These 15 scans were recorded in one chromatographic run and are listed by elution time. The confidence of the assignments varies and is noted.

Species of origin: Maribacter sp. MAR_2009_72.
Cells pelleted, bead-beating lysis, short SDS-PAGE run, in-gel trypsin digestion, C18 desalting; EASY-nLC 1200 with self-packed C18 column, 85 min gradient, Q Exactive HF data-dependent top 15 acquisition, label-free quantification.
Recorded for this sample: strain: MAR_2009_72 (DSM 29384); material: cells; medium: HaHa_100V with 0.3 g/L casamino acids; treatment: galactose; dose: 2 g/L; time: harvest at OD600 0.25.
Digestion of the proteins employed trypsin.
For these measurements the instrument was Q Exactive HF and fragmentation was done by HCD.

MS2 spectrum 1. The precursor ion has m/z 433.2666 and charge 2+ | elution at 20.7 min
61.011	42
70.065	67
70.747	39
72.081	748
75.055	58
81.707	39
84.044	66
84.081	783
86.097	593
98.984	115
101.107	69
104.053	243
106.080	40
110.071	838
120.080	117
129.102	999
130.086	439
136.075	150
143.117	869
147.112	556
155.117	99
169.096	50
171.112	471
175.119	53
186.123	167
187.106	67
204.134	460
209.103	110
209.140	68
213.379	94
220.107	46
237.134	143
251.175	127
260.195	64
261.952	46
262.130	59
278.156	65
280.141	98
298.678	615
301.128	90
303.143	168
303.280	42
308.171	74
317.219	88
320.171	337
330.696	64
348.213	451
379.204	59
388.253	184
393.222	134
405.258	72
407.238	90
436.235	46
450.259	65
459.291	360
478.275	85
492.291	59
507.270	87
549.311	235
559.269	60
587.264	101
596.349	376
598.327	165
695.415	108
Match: GIVHAAIGK, 99%
Precursor mass error: +0.6 ppm; Bonds covered: 7 of 8; Observed mass: 864.519 Da; Order not fixed by the main ion series: G1-I2
Assignments: immonium V = 72.081, immonium K-17 = 84.081, immonium L/I = 86.097, immonium K = 101.107, immonium H = 110.071, y1-18 = 129.102, y1-17 = 130.086, a2 = 143.117, y1 = 147.112, b2 = 171.112, y2-18 = 186.123, y2-17 = 187.106, y2 = 204.134, internal-HA = 209.103, internal-VH-28 = 209.140, internal-VH = 237.134, internal-HAA = 280.141, y6^2 = 298.678, internal-VHA = 308.171, y3 = 317.219, y7^2 = 348.213, y4 = 388.253, internal-HAAI = 393.222, b4 = 407.238, y5 = 459.291, b5 = 478.275, b6 = 549.311, y6 = 596.349, y7 = 695.415

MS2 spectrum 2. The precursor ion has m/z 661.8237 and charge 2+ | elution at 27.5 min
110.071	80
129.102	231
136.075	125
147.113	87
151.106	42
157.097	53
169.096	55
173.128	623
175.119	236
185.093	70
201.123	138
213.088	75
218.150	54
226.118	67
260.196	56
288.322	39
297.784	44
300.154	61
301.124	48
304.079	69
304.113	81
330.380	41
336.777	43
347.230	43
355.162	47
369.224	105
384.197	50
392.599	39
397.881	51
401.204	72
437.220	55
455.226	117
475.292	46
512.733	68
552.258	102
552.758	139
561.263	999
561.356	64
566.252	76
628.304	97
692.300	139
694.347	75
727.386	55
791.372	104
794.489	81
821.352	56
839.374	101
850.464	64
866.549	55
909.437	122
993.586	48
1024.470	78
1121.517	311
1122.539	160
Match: SLPDSQKEFDR at M+1, 99%
Bonds covered: 7 of 10; Observed mass: 1321.633 Da (M+1 peak); Order not fixed by the main ion series: S1-L2, S5-Q6, F9-D10
Assignments: a2 = 173.128, y1 = 175.119, internal-PD-28 = 185.093, b2 = 201.123, internal-PD = 213.088, y3 = 437.220, y7^2 = 455.226, y8^2 = 512.733, y9-18^2 = 552.258, y9-17^2 = 552.758, y9^2 = 561.263, y4 = 566.252, b6 = 628.304, y5 = 694.347, y7 = 909.437, y8 = 1024.470, y9 = 1121.517

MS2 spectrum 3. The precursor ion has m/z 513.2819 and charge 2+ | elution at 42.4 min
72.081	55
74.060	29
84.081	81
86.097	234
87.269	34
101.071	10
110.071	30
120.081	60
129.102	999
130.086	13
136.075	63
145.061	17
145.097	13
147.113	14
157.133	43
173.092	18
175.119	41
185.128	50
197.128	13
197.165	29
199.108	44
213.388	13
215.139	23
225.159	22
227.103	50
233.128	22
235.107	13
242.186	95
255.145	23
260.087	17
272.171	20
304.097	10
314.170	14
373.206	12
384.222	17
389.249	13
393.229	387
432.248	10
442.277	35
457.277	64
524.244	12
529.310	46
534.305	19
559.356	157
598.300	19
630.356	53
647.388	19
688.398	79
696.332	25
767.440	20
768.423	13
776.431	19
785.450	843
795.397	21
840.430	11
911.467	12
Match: LAEIYLM(+15.99)R at M+1, 60%; alternatively something else, 40%
Observed mass: 1024.549 Da (M+1 peak)
Assignments: immonium L/I = 86.097, immonium Y = 136.075, a2 = 157.133, y1 = 175.119, b2 = 185.128, b3 = 314.170, y4-64 = 534.305, y4 = 598.300, y5-64 = 647.388, y6-64 = 776.431, y6 = 840.430, y7 = 911.467

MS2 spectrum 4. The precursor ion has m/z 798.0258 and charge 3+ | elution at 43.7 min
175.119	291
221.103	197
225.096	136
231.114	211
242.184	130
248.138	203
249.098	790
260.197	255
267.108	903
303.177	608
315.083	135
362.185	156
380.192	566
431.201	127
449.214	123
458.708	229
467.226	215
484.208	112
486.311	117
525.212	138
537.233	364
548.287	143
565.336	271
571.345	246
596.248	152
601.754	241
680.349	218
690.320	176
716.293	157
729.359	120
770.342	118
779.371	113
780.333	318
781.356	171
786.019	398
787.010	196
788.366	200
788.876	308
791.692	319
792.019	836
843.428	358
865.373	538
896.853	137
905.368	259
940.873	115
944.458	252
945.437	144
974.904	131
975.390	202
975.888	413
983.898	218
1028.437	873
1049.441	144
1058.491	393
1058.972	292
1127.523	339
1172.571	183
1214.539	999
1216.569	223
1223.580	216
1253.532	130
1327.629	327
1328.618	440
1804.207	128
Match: QFYDRNHEENNTYDASFLK at M+1, 65%; alternatively QFYDRN(+0.98)HEENNTYDASFLK, 5%; alternatively something else, 30%
Deamidation and a 13C precursor both add about 1 Da.
Observed mass: 2391.056 Da (M+1 peak)
Assignments (top candidate): a2 = 248.138, y2 = 260.197, b8-17^2 = 537.233, y5 = 565.336, b9-17^2 = 601.754, y6 = 680.349, precursor-18^3 = 791.692, precursor-17^3 = 792.019, y7 = 843.428, b14-17^2 = 905.368, b15-17^2 = 940.873, y8 = 944.458, b16-18^2 = 983.898, y17^2 = 1058.491, y10 = 1172.571

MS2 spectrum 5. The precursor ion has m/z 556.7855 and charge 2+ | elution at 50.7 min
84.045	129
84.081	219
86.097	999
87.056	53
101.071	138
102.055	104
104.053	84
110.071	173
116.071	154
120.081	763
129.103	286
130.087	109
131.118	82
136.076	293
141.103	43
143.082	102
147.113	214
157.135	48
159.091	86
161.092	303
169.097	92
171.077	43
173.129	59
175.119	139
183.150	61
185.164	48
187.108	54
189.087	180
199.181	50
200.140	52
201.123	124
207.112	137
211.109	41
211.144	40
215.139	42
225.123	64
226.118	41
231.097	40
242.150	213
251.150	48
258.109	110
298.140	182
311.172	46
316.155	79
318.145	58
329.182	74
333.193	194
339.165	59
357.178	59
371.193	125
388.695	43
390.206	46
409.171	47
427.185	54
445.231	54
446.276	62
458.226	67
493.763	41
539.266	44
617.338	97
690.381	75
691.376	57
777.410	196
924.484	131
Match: TSFSTE(+14.02)IWK, 90%
Precursor mass error: +1.3 ppm; Bonds covered: 6 of 8; Observed mass: 1111.556 Da; Order not fixed by the main ion series: T1-S2, T5-E6
Assignments: immonium K-17 = 84.081, immonium L/I = 86.097, immonium F = 120.081, y1-18 = 129.103, y1-17 = 130.087, y1 = 147.113, immonium W = 159.091, a2 = 161.092, b2-18 = 171.077, b2 = 189.087, b3-18 = 318.145, y2 = 333.193, internal-STE(+14.02)I = 445.231, y3 = 446.276, y5 = 690.381, y6 = 777.410, y7 = 924.484

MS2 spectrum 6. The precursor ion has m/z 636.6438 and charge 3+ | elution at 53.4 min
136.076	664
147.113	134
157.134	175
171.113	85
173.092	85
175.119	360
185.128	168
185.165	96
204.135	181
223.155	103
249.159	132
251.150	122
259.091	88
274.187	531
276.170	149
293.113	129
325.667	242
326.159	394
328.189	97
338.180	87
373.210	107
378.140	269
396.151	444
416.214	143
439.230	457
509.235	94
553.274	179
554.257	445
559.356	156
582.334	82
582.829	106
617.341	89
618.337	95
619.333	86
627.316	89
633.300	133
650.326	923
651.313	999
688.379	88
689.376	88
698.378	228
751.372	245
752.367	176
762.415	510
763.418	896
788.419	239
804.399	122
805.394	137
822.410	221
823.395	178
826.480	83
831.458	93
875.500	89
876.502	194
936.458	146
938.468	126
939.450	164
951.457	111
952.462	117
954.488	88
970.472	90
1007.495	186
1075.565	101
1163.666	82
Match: FKQ(+0.98)LYEEFATPNTYR, 70%; alternatively FKQLYEEFATPN(+0.98)TYR, 10%; alternatively FKQLYEEFATPNTYR at M+1, 10%
Observed mass: 1906.910 Da
Assignments (top candidate): immonium Y = 136.076, y1 = 175.119, b2 = 276.170, y5^2 = 325.667, y2 = 338.180, y3 = 439.230, y4 = 553.274, y5-17 = 633.300, y5 = 650.326, y6 = 751.372, y12^2 = 752.367, y7-18 = 804.399, y7 = 822.410, b7 = 939.450

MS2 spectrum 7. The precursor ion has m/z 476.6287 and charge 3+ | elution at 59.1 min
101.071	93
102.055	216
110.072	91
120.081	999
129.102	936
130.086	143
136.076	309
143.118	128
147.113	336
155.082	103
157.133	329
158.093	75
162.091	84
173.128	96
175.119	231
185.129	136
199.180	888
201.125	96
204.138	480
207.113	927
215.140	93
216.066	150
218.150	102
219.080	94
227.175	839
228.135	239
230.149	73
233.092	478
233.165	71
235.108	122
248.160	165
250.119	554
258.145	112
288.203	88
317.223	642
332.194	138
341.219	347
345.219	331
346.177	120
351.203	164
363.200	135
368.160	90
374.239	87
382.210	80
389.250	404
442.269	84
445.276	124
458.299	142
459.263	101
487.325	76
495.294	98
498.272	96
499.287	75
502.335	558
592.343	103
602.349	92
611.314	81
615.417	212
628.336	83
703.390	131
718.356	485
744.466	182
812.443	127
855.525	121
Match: AIKEIQELITLR at M+1, 99%
Bonds covered: 8 of 11; Observed mass: 1426.864 Da (M+1 peak); Order not fixed by the main ion series: A1-I2, K3-E4, I5-Q6
Assignments: immonium Q = 101.071, immonium E = 102.055, a2 = 157.133, y1-17 = 158.093, y1 = 175.119, b2 = 185.129, y2 = 288.203, y3 = 389.250, b4 = 442.269, y4 = 502.335, y5 = 615.417, y6 = 744.466, b7 = 812.443

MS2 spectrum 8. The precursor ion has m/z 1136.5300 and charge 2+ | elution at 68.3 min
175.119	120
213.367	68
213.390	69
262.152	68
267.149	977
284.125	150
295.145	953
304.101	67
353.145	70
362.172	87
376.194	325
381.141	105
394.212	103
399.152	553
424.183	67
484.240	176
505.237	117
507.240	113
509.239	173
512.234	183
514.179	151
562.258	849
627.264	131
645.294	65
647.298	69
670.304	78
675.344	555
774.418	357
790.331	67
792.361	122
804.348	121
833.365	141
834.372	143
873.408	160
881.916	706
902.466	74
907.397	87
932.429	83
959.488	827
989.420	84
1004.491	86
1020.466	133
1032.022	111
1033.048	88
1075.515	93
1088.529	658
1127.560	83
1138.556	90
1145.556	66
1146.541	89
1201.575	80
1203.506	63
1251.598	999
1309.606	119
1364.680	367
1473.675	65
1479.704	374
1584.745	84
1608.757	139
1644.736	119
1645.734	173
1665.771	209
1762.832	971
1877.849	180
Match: FFVDPGEDIYEGQVIGENSR at M+1, 99%
Bonds covered: 18 of 19; Observed mass: 2271.045 Da (M+1 peak); Order not fixed by the main ion series: none
Assignments: y1 = 175.119, y2 = 262.152, a2 = 267.149, internal-PGE = 284.125, b2 = 295.145, internal-FVD = 362.172, y3 = 376.194, b3 = 394.212, internal-DPGE = 399.152, y4 = 505.237, b4 = 509.239, internal-PGEDI = 512.234, y5 = 562.258, y6 = 675.344, y7 = 774.418, b7 = 792.361, y16-17^2 = 873.408, y16^2 = 881.916, y8 = 902.466, y9 = 959.488, b9 = 1020.466, y10 = 1088.529, y11 = 1251.598, y12 = 1364.680, y13 = 1479.704, y14 = 1608.757, y15 = 1665.771, y16 = 1762.832, y17 = 1877.849

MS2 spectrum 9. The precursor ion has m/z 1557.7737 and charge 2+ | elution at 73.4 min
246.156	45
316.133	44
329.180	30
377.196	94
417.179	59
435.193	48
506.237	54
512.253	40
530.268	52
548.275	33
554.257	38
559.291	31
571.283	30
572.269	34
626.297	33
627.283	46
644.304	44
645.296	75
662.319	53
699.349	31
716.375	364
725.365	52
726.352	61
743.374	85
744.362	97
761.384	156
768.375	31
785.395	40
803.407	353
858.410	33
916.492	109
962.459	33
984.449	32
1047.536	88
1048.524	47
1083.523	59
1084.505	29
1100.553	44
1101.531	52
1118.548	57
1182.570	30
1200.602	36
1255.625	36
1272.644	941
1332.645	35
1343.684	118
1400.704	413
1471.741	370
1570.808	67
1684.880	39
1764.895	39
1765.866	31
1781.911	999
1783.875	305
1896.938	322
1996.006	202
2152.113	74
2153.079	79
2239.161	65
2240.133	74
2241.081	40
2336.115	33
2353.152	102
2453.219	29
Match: TTMTLNVNSGVVDPNVAGAPQMLSPLEMAR at M+1, 99%
Bonds covered: 20 of 29; Observed mass: 3113.533 Da (M+1 peak); Order not fixed by the main ion series: T1-T4, N8-S9, G10-V11, P14-N15, P20-Q21, P25-L26, A29-R30
Assignments: y2 = 246.156, b3-18 = 316.133, internal-TLN = 329.180, y3 = 377.196, b4-18 = 417.179, b4 = 435.193, y4 = 506.237, b5-18 = 530.268, b5 = 548.275, b6-18 = 644.304, b6-17 = 645.296, b6 = 662.319, y6-17 = 699.349, y6 = 716.375, b7-18 = 743.374, b7-17 = 744.362, b7 = 761.384, y7-18 = 785.395, y7 = 803.407, b8-17 = 858.410, y8 = 916.492, b9 = 962.459, y9 = 1047.536, b11-18 = 1100.553, b11-17 = 1101.531, b11 = 1118.548, b12-17 = 1200.602, y11-17 = 1255.625, y11 = 1272.644, b13 = 1332.645, y12 = 1343.684, y13 = 1400.704, y14 = 1471.741, y15 = 1570.808, y17-17 = 1764.895, y17 = 1781.911, y18 = 1896.938, y19 = 1996.006, y21 = 2152.113, y23-17 = 2336.115, y23 = 2353.152

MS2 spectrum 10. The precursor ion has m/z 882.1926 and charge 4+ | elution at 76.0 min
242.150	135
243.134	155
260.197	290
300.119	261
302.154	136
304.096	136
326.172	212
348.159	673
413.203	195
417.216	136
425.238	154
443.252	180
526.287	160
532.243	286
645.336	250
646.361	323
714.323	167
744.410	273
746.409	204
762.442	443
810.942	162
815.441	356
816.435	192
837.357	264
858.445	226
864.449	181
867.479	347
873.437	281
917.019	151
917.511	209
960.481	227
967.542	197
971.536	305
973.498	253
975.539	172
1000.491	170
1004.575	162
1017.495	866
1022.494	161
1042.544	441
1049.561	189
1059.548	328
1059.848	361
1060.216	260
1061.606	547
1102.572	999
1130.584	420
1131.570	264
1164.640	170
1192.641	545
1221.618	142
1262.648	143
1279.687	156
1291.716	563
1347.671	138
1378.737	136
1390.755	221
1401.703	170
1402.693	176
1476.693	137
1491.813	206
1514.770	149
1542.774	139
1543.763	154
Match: M(+15.99)SILEQNHNSADAYTVLETVVMGNKPLYEIK at M+2, 85%; alternatively something else, 15%
Bonds covered: 14 of 30; Observed mass: 3524.741 Da (M+2 peak); Order not fixed by the main ion series: M1-I3, L4-A13, N24-K25, P26-E29, I30-K31
Assignments: y2 = 260.197, b3 = 348.159, internal-SILE = 443.252, b5-64 = 526.287, y11^2 = 646.361, b13^2 = 714.323, y13^2 = 746.409, y6 = 762.442, y14^2 = 810.942, b15-18^2 = 837.357, y15^2 = 867.479, y16^2 = 917.019, y17^2 = 967.542, y8 = 1004.575, y28^3 = 1059.548, y9 = 1061.606, y10 = 1192.641, y11 = 1291.716, y12 = 1390.755, y13 = 1491.813

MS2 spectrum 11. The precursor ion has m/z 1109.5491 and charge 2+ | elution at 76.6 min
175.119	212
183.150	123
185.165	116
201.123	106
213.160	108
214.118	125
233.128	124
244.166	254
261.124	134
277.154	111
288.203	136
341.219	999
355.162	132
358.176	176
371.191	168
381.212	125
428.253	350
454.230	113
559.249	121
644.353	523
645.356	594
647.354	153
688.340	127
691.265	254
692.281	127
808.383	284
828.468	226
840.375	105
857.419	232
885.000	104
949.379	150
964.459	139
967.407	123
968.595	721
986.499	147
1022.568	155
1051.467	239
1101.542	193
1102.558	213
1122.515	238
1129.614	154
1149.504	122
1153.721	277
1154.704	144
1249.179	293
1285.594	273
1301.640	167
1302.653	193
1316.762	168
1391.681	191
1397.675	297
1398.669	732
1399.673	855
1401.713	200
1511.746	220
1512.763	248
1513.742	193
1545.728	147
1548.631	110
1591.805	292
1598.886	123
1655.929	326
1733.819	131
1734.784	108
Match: IGAEISTFLYASGVNEENFR at M+1, 90%
Bonds covered: 9 of 19; Observed mass: 2217.084 Da (M+1 peak); Order not fixed by the main ion series: I1-E4, S6-T7, G13-F19
Assignments: y1 = 175.119, b4 = 371.191, y8 = 964.459, y9 = 1051.467, y10 = 1122.515, y11 = 1285.594, y12 = 1398.669, y12 13C = 1399.673, y13 = 1545.728, y15 = 1733.819

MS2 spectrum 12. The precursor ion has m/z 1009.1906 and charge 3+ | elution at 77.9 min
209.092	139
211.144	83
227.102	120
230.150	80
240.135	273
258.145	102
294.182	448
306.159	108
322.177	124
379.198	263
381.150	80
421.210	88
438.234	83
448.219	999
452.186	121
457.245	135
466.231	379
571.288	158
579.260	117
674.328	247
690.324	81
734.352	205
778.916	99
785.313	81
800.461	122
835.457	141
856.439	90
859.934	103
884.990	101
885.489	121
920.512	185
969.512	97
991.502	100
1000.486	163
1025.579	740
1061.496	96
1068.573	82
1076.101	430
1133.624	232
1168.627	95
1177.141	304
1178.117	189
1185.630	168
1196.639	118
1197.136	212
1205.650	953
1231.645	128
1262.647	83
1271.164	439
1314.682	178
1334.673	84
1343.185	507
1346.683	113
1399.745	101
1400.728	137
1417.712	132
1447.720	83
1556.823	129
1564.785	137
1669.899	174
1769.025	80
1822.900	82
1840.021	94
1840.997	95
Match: EPIGSMGSDTPIAVLSQRPQLIYNYFK at M+1, 99%
Bonds covered: 18 of 26; Observed mass: 3024.550 Da (M+1 peak); Order not fixed by the main ion series: E1-P2, P11-I12, S16-R18, P19-I22, F26-K27
Assignments: b2-18 = 209.092, internal-PI = 211.144, b2 = 227.102, internal-IGS-18 = 240.135, internal-IGS = 258.145, y2 = 294.182, b3-18 = 322.177, b4-18 = 379.198, y3 = 457.245, b5-18 = 466.231, y4 = 571.288, y5 = 734.352, y12^2 = 778.916, y13^2 = 835.457, y14^2 = 884.990, y14^2 13C = 885.489, y15^2 = 920.512, y17^2 = 1025.579, y18^2 = 1076.101, y19^2 = 1133.624, y20^2 = 1177.141, y9 = 1185.630, y21-18^2 = 1196.639, y21-17^2 = 1197.136, y21^2 = 1205.650, y22-17^2 = 1262.647, y22^2 = 1271.164, y23^2 = 1314.682, y24-17^2 = 1334.673, y24^2 = 1343.185, y25^2 = 1399.745, y12 = 1556.823, y13 = 1669.899, b18-17 = 1822.900, y15 = 1840.021

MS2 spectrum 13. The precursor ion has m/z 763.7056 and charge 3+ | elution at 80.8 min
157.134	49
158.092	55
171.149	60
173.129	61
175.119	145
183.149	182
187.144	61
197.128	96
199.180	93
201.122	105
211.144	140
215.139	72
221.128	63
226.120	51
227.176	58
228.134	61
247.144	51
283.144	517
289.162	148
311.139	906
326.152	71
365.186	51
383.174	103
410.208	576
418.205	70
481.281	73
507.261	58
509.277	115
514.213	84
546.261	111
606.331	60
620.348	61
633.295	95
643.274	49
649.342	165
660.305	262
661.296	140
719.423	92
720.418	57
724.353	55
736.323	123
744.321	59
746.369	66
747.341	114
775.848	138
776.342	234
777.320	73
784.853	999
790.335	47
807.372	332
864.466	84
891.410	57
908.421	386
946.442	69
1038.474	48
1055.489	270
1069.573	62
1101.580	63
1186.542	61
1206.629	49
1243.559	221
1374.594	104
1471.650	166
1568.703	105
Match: YFVVPIPPMGMFTFNQENR at M+2, 99%
Bonds covered: 17 of 18; Observed mass: 2288.095 Da (M+2 peak); Order not fixed by the main ion series: Y1-F2
Assignments: y1-17 = 158.092, y1 = 175.119, internal-PI-28 = 183.149, internal-VP = 197.128, internal-PI = 211.144, internal-FV = 247.144, a2 = 283.144, y2 = 289.162, b2 = 311.139, internal-PPM = 326.152, internal-PPMG = 383.174, b3 = 410.208, y3 = 418.205, a4 = 481.281, b4 = 509.277, internal-PPMGM = 514.213, y4 = 546.261, b5 = 606.331, y5-17 = 643.274, y5 = 660.305, b6 = 719.423, y12^2 = 736.323, y13-18^2 = 775.848, y13-17^2 = 776.342, y13^2 = 784.853, y6 = 807.372, y7 = 908.421, y8-17 = 1038.474, y8 = 1055.489, b10 = 1101.580, y9 = 1186.542, y10 = 1243.559, y11 = 1374.594, y12 = 1471.650, y13 = 1568.703

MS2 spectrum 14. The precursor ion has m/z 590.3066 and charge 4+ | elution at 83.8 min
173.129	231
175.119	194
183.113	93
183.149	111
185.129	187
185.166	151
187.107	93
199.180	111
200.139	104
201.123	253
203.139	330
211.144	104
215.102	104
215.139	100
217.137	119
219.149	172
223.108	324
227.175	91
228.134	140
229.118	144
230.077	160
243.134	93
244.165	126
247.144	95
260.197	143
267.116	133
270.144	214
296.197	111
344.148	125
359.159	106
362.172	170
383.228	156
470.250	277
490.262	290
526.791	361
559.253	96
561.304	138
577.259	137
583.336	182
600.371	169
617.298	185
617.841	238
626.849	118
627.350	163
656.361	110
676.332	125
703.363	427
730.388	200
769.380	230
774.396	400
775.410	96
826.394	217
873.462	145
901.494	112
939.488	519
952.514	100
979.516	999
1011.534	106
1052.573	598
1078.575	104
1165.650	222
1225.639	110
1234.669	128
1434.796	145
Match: TGEAFAVLEDVFVPLYFFHR at M+1, 90%
Bonds covered: 8 of 19; Observed mass: 2357.197 Da (M+1 peak); Order not fixed by the main ion series: T1-A4, F5-A6, L8-V11, P14-L15, Y16-H19
Assignments: y1 = 175.119, internal-EDV = 344.148, b4 = 359.159, internal-DVF = 362.172, y7^2 = 490.262, b6-18 = 559.253, y13^3 = 561.304, b6 = 577.259, b7 = 676.332, y5 = 769.380, y7 = 979.516, y8 = 1078.575, y9 = 1225.639

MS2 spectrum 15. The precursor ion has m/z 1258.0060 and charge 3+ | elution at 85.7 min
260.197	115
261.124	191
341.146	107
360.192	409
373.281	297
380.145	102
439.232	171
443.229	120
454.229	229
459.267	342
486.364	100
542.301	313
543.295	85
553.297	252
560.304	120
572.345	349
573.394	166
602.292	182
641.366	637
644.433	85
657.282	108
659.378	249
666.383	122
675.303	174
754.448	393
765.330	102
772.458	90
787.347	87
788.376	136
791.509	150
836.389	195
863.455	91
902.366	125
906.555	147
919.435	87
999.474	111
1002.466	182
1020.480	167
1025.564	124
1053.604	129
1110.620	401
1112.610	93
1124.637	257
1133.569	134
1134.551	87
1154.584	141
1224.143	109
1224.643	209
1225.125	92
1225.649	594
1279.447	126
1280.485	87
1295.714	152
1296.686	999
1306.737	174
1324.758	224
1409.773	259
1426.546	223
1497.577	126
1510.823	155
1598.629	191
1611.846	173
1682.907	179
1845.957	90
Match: SIPYVVLPENIVPGVANYYATTIAN(+0.98)GFDFASILIK at M+1, 90%
Bonds covered: 20 of 34; Observed mass: 3770.996 Da (M+1 peak); Order not fixed by the main ion series: S1-V5, P8-N10, I11-V12, P13-Y18, F27-D28, I34-K35
Assignments: y2 = 260.197, internal-PY = 261.124, internal-PEN = 341.146, internal-PYV = 360.192, y3 = 373.281, internal-PGVAN = 439.232, b4-18 = 443.229, internal-LPEN = 454.229, y4 = 486.364, b5-18 = 542.301, internal-PENIV = 553.297, b5 = 560.304, internal-PYVVL = 572.345, y5 = 573.394, internal-PGVANY = 602.292, b6-18 = 641.366, y6 = 644.433, b6 = 659.378, b7-18 = 754.448, b7 = 772.458, y7 = 791.509, y9 = 1053.604, y10 = 1110.620, b10 = 1112.610, y23^2 = 1224.143, y23^2 13C = 1224.643, y11 = 1225.649, y12 = 1296.686, b12-18 = 1306.737, b12 = 1324.758, y13 = 1409.773, y14 = 1510.823, y15 = 1611.846, y16 = 1682.907, y17 = 1845.957